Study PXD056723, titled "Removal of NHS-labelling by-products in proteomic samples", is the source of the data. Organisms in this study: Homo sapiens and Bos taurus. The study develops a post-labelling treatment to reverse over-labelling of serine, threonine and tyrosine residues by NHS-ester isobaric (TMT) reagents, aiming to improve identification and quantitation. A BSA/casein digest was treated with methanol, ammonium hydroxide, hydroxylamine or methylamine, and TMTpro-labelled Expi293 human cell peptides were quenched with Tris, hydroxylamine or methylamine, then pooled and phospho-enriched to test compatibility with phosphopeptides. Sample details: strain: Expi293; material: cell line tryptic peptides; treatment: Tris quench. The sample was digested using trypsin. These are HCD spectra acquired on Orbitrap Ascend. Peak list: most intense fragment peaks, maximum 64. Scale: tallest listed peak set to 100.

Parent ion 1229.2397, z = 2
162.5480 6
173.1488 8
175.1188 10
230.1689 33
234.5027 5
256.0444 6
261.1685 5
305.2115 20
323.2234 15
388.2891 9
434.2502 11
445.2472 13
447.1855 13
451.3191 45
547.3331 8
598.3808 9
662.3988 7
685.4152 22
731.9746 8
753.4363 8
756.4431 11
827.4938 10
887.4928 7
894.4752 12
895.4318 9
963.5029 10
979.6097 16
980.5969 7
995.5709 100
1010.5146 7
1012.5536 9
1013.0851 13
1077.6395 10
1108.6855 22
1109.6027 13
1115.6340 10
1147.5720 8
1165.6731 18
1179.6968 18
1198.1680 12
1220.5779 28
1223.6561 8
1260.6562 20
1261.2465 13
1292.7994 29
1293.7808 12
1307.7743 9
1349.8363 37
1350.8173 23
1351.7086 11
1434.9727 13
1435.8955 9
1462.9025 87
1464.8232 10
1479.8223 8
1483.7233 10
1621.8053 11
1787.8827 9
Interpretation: (tmtpro)-ELK(tmtpro)EALGIPAAASFK(tmtpro)
Confidence: medium, 65%
Other contenders: (tmtpro)-ELK(tmtpro)EALGLPAAASFK(tmtpro) (very low, 30%)
Fragment assignments (first sequence):
m/z 451.32: y1
m/z 598.38: y2
m/z 685.42: y3
m/z 756.44: y4
m/z 827.49: y5
m/z 995.57: y7
m/z 1165.67: y9
m/z 434.25: b1
m/z 547.33: b2
m/z 1108.69: b4
m/z 1179.70: b5
m/z 1292.80: b6
m/z 1349.84: b7
m/z 1462.90: b8
m/z 305.21: tag ion